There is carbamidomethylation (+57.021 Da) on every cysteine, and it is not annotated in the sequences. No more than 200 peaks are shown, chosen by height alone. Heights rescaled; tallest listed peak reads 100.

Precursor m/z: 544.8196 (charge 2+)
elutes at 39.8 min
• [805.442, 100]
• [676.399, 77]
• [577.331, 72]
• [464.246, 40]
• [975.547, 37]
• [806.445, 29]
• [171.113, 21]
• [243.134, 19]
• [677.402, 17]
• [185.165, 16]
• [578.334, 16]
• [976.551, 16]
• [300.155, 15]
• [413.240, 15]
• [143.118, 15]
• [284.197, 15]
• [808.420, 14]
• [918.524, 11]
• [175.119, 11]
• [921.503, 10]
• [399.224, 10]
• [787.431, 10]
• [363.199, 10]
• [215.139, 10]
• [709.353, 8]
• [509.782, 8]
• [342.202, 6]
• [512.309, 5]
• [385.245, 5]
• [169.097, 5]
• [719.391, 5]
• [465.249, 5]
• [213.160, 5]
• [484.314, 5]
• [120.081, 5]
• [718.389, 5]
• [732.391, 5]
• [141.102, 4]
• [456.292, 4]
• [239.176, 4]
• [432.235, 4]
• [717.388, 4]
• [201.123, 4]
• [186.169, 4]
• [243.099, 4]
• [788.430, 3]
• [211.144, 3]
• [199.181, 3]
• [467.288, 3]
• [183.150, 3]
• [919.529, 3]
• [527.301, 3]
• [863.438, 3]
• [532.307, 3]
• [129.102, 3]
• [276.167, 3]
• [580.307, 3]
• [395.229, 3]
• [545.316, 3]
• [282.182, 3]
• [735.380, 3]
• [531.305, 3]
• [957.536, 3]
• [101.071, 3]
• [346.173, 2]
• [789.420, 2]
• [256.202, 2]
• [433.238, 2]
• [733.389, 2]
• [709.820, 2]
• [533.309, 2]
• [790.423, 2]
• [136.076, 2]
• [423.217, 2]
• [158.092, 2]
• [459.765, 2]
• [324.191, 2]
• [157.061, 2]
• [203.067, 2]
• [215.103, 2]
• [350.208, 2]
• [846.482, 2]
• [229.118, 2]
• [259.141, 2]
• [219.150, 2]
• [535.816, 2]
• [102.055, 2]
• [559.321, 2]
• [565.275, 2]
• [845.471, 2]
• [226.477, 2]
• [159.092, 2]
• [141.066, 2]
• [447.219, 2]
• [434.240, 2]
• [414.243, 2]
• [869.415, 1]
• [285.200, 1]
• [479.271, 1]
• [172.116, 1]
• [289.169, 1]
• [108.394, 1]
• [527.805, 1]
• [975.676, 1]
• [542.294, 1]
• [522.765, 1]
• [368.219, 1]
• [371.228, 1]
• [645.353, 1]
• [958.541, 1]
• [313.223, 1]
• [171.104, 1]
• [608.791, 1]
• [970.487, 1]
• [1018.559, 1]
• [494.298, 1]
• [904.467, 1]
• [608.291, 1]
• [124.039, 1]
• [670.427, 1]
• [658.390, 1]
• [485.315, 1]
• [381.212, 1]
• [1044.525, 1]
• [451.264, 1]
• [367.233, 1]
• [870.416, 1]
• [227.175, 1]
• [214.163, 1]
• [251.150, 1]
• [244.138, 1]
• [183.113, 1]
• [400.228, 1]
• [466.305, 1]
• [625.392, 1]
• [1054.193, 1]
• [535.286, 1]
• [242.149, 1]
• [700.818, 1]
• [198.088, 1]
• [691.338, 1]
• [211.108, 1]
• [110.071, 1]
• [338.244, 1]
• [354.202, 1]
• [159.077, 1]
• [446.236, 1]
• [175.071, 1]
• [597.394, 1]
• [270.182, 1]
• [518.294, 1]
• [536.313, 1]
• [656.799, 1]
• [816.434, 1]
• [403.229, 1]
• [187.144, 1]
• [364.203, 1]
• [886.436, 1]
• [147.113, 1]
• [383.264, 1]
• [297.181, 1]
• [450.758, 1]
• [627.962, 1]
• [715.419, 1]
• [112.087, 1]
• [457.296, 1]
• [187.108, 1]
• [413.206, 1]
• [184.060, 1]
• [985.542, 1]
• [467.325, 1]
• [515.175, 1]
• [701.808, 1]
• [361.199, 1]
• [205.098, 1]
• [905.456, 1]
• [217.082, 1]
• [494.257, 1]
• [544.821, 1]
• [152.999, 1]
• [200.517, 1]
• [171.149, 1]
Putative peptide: LGIEVLTSTR
Est. probability: 99%
Mods: none
Chemical formula: C47H85N13O16
Mass error: +0.8 ppm
Observed mass: 1087.625 Da
Residues whose order the peaks leave open: none
Interpreted peaks: 805.442 [y7]; 676.399 [y6]; 577.331 [y5]; 464.246 [y4]; 975.547 [y9]; 806.445 [y7 isotope]; 171.113 [b2]; 243.134 [internal-IE]; 677.402 [y6 isotope]; 185.165 [internal-VL-CO]; 578.334 [y5 isotope]; 976.551 [y9 isotope]; 300.155 [internal-GIE]; 413.240 [b4]; 143.118 [a2]; 284.197 [b3]; 918.524 [y8]; 175.119 [y1]; 399.224 [internal-GIEV]; 787.431 [y7-H2O]; 363.199 [y3]; 215.139 [internal-LT]; 342.202 [internal-IEV]; 512.309 [b5]; 385.245 [a4]; 465.249 [y4 isotope]; 213.160 [internal-VL]; 484.314 [a5]; 201.123 [internal-EV-CO]; 186.169 [internal-VL-CO isotope]; 788.430 [y7-H2O isotope]; 919.529 [y8 isotope]; 276.167 [y2]; 395.229 [b4-H2O]; 957.536 [y9-H2O]; 346.173 [y3-NH3]; 256.202 [a3]; 158.092 [y1-NH3]; 459.765 [y8(2+)]; 324.191 [internal-IEV-H2O]; 229.118 [internal-EV]; 259.141 [y2-NH3]; 535.816 [prec-H2O(2+)]; 102.055 [Imm-E]; 559.321 [y5-H2O]; 447.219 [y4-NH3]; 414.243 [b4 isotope]; 285.200 [b3 isotope]; 479.271 [y9-H2O(2+)]; 172.116 [b2 isotope]; 289.169 [y5(2+)]; 958.541 [y9-H2O isotope]; 494.298 [b5-H2O]; 658.390 [y6-H2O]; 485.315 [a5 isotope]; 214.163 [internal-VL isotope]; 244.138 [internal-IE isotope]; 400.228 [internal-GIEV isotope]; 625.392 [b6]; 211.108 [internal-EV-H2O]; 446.236 [y4-H2O]; 597.394 [a6]; 536.313 [prec-H2O(2+) isotope]; 403.229 [y7(2+)]; 187.144 [internal-LT-CO]; 364.203 [y3 isotope]; 450.758 [y8-H2O(2+)]; 112.087 [Imm-R-NH3]; 544.821 [prec(2+)]
Probable second peptide in the scan: APLVEELYR [z=2] - 169.097 [b2]; 282.182 [b3]; 451.264 [y3]; 580.307 [y4]; 709.353 [y5]; 808.420 [y6]; 921.503 [y7]; 1018.559 [y8]

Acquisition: enzyme=trypsin. MS instrument: Orbitrap Exploris 480 | fragmentation: HCD.